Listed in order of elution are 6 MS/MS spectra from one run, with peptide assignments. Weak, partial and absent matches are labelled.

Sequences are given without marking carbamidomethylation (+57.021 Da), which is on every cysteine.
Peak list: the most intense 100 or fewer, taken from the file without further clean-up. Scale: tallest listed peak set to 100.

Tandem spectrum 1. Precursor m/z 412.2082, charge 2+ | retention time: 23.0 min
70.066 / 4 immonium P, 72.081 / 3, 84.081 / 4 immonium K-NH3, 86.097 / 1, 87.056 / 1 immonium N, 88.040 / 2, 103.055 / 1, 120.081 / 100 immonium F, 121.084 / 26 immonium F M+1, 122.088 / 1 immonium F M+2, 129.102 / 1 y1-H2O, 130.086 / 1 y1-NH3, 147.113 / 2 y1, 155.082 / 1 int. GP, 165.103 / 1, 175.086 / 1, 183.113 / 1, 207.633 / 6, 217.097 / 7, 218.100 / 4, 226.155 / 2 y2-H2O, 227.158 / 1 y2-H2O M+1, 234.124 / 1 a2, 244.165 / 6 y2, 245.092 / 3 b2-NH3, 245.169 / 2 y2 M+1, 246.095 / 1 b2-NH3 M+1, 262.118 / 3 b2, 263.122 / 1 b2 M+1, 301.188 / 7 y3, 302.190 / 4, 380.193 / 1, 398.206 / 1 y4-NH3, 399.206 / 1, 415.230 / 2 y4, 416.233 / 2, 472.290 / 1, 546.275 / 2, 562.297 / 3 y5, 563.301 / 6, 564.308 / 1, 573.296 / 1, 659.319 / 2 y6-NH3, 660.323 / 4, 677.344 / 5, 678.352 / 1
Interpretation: FNFNGPK [secure, 99%]
Precursor error: -0.7 ppm

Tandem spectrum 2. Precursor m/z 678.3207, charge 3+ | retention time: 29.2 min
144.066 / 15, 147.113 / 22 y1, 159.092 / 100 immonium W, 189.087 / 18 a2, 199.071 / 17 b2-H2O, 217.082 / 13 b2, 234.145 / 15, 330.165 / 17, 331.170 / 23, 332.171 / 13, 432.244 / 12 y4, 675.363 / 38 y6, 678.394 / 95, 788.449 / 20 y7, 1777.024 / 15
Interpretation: DTDGKYYDTWIDKGEVK [probable, 90%]
Precursor error: -1.1 ppm

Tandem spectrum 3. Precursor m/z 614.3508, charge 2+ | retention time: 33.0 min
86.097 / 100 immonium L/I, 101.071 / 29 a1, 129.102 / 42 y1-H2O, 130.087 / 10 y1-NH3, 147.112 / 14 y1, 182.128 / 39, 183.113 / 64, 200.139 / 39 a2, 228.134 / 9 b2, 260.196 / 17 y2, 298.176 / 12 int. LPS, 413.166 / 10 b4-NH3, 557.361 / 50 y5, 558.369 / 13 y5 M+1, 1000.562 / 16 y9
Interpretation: QVSDQLPSILK [probable, 90%]
Precursor error: -0.0 ppm

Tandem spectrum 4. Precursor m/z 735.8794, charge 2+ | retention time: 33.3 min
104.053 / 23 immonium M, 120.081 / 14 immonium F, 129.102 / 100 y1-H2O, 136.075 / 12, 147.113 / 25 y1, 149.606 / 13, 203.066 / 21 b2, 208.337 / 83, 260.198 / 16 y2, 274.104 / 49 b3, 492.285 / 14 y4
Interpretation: SDAIKTTFDTMLK [probable, 90%]
Precursor error: +0.5 ppm

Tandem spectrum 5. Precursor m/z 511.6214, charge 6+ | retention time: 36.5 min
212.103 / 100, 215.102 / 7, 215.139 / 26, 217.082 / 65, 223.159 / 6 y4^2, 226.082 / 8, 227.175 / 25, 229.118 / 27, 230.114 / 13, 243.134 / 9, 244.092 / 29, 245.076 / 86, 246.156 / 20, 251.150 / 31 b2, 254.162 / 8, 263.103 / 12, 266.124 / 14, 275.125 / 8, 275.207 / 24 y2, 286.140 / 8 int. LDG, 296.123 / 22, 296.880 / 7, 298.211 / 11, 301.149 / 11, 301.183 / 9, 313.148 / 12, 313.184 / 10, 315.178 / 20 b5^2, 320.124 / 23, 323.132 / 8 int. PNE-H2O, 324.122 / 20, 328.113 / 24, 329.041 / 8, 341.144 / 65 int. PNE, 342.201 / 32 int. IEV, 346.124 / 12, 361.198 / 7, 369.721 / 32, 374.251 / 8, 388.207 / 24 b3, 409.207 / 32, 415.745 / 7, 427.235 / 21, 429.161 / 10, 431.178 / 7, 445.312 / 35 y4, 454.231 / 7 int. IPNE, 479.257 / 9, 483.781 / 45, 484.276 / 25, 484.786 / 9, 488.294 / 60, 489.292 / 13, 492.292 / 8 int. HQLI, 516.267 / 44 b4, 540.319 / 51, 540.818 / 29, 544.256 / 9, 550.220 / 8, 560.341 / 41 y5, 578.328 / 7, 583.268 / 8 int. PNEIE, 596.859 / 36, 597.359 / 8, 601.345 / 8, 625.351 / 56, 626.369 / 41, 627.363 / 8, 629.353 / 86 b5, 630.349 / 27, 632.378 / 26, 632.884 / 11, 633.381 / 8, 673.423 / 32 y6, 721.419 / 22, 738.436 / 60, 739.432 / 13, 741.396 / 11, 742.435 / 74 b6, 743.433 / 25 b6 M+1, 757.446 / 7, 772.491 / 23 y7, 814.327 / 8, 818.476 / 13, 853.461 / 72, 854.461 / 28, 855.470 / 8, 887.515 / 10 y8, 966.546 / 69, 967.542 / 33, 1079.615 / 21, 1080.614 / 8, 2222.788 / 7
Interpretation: LHHQLIPNEIEVEPRFPKDVLDGLKK [probable, 90%]
Precursor error: -0.7 ppm

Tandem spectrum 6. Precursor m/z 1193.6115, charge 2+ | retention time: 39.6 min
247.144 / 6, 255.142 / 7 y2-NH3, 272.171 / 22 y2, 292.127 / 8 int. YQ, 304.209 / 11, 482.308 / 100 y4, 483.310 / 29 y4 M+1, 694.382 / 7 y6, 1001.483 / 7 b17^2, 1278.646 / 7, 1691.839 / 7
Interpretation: KYQYLGENIYIGSYPDPIPR [uncertain, 60%]

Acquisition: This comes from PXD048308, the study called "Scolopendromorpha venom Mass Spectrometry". Cleaved with trypsin. What were the spectra measured on? Q Exactive HF.